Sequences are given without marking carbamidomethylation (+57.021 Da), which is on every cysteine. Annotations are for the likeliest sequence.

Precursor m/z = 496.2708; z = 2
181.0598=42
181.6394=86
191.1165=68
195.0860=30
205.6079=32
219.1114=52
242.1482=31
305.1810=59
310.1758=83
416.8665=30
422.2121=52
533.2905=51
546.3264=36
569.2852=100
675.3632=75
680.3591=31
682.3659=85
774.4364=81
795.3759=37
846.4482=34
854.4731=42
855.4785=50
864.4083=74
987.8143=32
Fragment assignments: y2 +YK at 310.1758; y7 at 854.4731; b2 +HG at 195.0860; b4 +NL at 422.2121; b5 +F at 569.2852; b6 +L at 682.3659
Top hit: HGNLFLYK (secure, 99%)
Monoisotopic mass: 990.5287 Da | Explained intensity: 30% | Bond coverage: 5 of 7 | Protein's organism: Saccharomyces cerevisiae | Observed mass: 990.527 Da | Residues the ladder does not order: N3-L4, Y7-K8

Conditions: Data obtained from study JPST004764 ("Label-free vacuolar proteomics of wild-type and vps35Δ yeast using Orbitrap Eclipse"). Sampled organism(s): Saccharomyces cerevisiae. Vacuole isolation from stationary-phase cells; digestion with the Preomics iST kit; label-free DDA on an Orbitrap Eclipse with FAIMS (-45/-65 V); Proteome Discoverer search against UniProt yeast, 1% FDR. Sample details: strain: BY4741; material: isolated vacuoles; genotype: vps35 deletion; time: stationary phase. Peptides were produced with trypsin as the protease. Acquisition: HCD on Orbitrap Eclipse.